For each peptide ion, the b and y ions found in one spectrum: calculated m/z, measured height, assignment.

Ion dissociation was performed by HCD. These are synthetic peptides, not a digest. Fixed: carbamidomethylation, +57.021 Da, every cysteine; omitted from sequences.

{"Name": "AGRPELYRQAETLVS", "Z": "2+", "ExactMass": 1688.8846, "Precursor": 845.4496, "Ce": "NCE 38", "peak_mz": [285.167, 1405.732, 636.328, 472.259, 686.852, 743.394, 511.262, 787.410, 205.118, 792.928, 624.346, 1179.637, 452.248, 129.066, 571.807, 1066.553, 382.220], "int": [100, 48, 34, 33, 32, 25, 24, 23, 20, 18, 16, 15, 14, 12, 6, 6, 5], "ann": ["b(3)", "y(12)", "b(11)(2+)", "b(8)(2+)", "b(12)(2+)", "b(13)(2+)", "b(5)", "b(7)", "y(2)", "b(14)(2+)", "b(6)", "y(10)", "y(8)(2+)", "b(2)", "b(10)(2+)", "y(9)", "b(4)"]}

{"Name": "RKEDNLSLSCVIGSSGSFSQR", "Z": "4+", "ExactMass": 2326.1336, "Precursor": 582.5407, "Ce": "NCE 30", "peak_mz": [912.417, 681.331, 602.293, 651.827, 768.363, 390.210, 537.278, 624.310, 855.396, 175.119, 643.316, 1025.501, 522.278, 823.912, 478.762, 708.369, 780.396, 736.880, 756.400, 303.178], "int": [100, 72, 64, 56, 42, 29, 26, 24, 21, 20, 20, 19, 14, 13, 13, 12, 6, 5, 5, 4], "ann": ["y(9)", "y(6)", "b(10)(2+)", "b(11)(2+)", "y(7)", "y(3)", "y(4)", "y(5)", "y(8)", "y(1)", "b(5)", "y(10)", "b(9)(2+)", "b(15)(2+)", "b(8)(2+)", "b(12)(2+)", "b(14)(2+)", "b(13)(2+)", "b(6)", "y(2)"]}

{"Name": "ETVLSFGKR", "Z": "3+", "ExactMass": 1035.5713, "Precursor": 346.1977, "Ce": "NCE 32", "peak_mz": [594.336, 360.235, 507.304, 297.672, 707.420, 354.214, 175.119, 254.156, 303.214, 403.748, 180.621, 231.098], "int": [100, 51, 42, 30, 25, 23, 22, 18, 3, 2, 1, 1], "ann": ["y(5)", "y(3)", "y(4)", "y(5)(2+)", "y(6)", "y(6)(2+)", "y(1)", "y(4)(2+)", "y(2)", "y(7)(2+)", "y(3)(2+)", "b(2)"]}

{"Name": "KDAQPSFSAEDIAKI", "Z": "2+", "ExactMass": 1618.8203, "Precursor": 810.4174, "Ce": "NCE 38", "peak_mz": [260.197, 1176.517, 244.129, 331.234, 443.225, 315.166, 774.378, 932.447, 861.410, 627.310, 444.318, 559.345, 132.102, 1061.490, 846.457, 531.249, 759.425, 1080.557, 540.278, 1289.601], "int": [100, 57, 47, 33, 32, 23, 18, 16, 13, 11, 11, 10, 10, 9, 7, 7, 7, 6, 5, 3], "ann": ["y(2)", "b(11)", "b(2)", "y(3)", "b(4)", "b(3)", "b(7)", "b(9)", "b(8)", "b(6)", "y(4)", "y(5)", "y(1)", "b(10)", "y(8)", "b(10)(2+)", "y(7)", "y(10)", "b(5)", "b(12)"]}

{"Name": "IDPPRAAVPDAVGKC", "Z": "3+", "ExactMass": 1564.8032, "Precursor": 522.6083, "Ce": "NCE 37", "peak_mz": [364.165, 373.679, 179.048, 669.353, 229.118, 534.270, 307.143, 746.350, 649.297, 463.233, 620.827, 820.468, 721.399, 1032.547, 361.203, 410.737, 726.867, 232.120, 572.301, 326.171], "int": [100, 69, 64, 56, 51, 44, 42, 40, 39, 31, 17, 16, 12, 10, 3, 2, 1, 1, 1, 1], "ann": ["y(3)", "y(7)(2+)", "y(1)", "y(13)(2+)", "b(2)", "y(5)", "y(2)", "y(7)", "y(6)", "y(4)", "y(12)(2+)", "b(8)", "b(7)", "b(10)", "b(7)(2+)", "b(8)(2+)", "y(14)(2+)", "y(4)(2+)", "y(11)(2+)", "b(3)"]}

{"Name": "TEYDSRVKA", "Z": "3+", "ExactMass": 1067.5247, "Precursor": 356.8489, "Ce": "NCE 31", "peak_mz": [675.378, 560.352, 280.679, 231.098, 218.150, 419.725, 338.193, 838.442, 473.319, 317.218, 484.246], "int": [100, 71, 27, 17, 12, 11, 9, 7, 6, 3, 2], "ann": ["y(6)", "y(5)", "y(5)(2+)", "b(2)", "y(2)", "y(7)(2+)", "y(6)(2+)", "y(7)", "y(4)", "y(3)", "y(8)(2+)"]}

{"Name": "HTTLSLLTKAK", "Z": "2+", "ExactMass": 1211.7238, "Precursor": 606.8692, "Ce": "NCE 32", "peak_mz": [239.114, 974.624, 1075.672, 147.113, 218.150, 447.293, 533.816, 873.577, 346.245, 760.493, 766.446, 653.362, 560.377, 867.493, 540.278, 538.340, 1066.625, 453.246, 498.298, 673.461, 995.588], "int": [100, 77, 56, 52, 39, 24, 23, 19, 17, 16, 15, 15, 13, 11, 9, 9, 7, 7, 6, 5, 5], "ann": ["b(2)", "y(9)", "y(10)", "y(1)", "y(2)", "y(4)", "b(10)(2+)", "y(8)", "y(3)", "y(7)", "b(7)", "b(6)", "y(5)", "b(8)", "b(5)", "y(10)(2+)", "b(10)", "b(4)", "b(9)(2+)", "y(6)", "b(9)"]}

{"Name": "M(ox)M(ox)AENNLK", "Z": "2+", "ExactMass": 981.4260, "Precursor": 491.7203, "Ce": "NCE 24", "peak_mz": [688.362, 617.325, 147.113, 295.078, 260.197, 835.398, 418.203], "int": [100, 71, 47, 38, 25, 24, 23], "ann": ["y(6)", "y(5)", "y(1)", "b(2)", "y(2)", "y(7)", "y(7)(2+)"]}

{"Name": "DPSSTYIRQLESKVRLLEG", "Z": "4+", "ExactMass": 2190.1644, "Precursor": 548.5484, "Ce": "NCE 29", "peak_mz": [660.369, 631.358, 451.277, 602.348, 213.087, 568.665, 514.310, 692.720, 625.343, 686.420, 476.616, 300.119, 903.018, 515.798, 587.351, 901.547, 205.082, 407.761], "int": [100, 25, 16, 15, 13, 11, 9, 8, 5, 5, 4, 4, 3, 3, 3, 2, 2, 1], "ann": ["y(17)(3+)", "y(16)(3+)", "y(8)(2+)", "y(15)(3+)", "b(2)", "y(14)(3+)", "y(13)(3+)", "y(18)(3+)", "b(16)(3+)", "y(6)", "y(12)(3+)", "b(3)", "y(15)(2+)", "y(9)(2+)", "y(5)", "y(8)", "y(2)", "y(7)(2+)"]}